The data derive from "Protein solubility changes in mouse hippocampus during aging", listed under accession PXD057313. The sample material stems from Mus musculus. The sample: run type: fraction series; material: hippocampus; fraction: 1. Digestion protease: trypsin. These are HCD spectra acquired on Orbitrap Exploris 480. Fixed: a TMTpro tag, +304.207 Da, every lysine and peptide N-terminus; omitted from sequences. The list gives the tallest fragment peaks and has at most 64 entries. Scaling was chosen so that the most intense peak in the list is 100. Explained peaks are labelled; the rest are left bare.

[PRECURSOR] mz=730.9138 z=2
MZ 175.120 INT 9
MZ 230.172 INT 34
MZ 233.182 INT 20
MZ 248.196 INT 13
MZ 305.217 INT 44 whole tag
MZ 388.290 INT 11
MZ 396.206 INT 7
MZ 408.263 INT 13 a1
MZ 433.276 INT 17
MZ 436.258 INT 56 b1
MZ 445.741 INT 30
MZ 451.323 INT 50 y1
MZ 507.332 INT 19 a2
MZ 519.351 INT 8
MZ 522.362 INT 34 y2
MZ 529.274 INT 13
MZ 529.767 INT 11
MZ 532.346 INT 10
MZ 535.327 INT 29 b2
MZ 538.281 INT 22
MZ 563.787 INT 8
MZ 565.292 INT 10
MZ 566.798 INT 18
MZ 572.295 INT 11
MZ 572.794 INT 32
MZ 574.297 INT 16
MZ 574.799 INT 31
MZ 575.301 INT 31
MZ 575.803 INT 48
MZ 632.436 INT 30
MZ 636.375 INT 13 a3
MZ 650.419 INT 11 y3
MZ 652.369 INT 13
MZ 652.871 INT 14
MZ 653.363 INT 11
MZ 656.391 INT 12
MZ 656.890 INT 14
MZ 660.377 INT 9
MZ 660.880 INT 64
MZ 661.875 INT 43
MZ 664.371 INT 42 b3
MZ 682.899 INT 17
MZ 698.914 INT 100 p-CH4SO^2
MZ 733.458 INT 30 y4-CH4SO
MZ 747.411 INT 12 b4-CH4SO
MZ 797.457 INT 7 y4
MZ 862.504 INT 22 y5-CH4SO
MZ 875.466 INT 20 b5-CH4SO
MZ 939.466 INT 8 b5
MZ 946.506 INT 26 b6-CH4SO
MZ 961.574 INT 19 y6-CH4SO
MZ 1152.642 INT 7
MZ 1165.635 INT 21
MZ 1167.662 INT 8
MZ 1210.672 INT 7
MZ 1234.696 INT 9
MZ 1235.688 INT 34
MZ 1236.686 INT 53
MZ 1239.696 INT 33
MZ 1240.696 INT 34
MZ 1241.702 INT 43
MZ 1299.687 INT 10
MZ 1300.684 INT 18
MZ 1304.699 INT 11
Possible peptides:
  MVEM(+15.99)QAK, probability 0.99
Chemical formula: C50[13C]14H111N11[15N]4O18S2 | Mass error: +7.3 ppm | Intensity explained: 38% | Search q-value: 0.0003 | Protein: Kinesin-like protein KIF3A (Kif3a, P28741) | Organism: Mus musculus | Precursor neutral mass: 1459.813 Da | Residues whose order the peaks leave open: none